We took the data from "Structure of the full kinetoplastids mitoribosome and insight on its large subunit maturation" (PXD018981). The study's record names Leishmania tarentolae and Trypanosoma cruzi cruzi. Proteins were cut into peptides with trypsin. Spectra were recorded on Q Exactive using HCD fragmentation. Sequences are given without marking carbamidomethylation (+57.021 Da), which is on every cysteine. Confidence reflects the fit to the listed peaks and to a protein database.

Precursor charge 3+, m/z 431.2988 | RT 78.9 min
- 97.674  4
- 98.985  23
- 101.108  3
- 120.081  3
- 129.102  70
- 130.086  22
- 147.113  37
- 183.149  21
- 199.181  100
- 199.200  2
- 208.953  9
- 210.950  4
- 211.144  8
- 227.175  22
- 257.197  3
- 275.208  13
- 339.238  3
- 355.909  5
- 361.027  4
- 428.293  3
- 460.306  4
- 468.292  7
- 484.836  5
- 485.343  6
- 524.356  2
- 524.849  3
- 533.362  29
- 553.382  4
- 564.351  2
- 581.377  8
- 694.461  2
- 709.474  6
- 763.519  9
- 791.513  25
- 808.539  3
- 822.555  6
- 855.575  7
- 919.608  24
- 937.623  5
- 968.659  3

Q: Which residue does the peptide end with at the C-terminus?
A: That is lysine (K).

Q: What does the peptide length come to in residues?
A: 11 residues in total.

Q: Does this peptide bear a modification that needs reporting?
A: No, there is none to report.

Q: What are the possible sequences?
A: LLPLTRIPLKK
Assignment confidence: 99%

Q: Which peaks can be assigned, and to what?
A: [(147.11, "y1"), (275.21, "y2"), (485.34, "y4"), (855.58, "y7"), (428.29, "y7++"), (968.66, "y8"), (484.84, "y8++"), (533.36, "y9++"), (355.91, "y9+++"), (227.18, "b2"), (694.46, "b6"), (129.10, "y1-H2O"), (130.09, "y1-NH3"), (257.20, "y2-H2O"), (524.36, "y9-H2O++"), (524.85, "y9-NH3++"), (199.18, "a2"), (183.15, "int LP-CO"), (211.14, "int LP"), (339.24, "int PLK"), (468.29, "int PLTR"), (581.38, "int PLTRI"), (101.11, "immonium K")]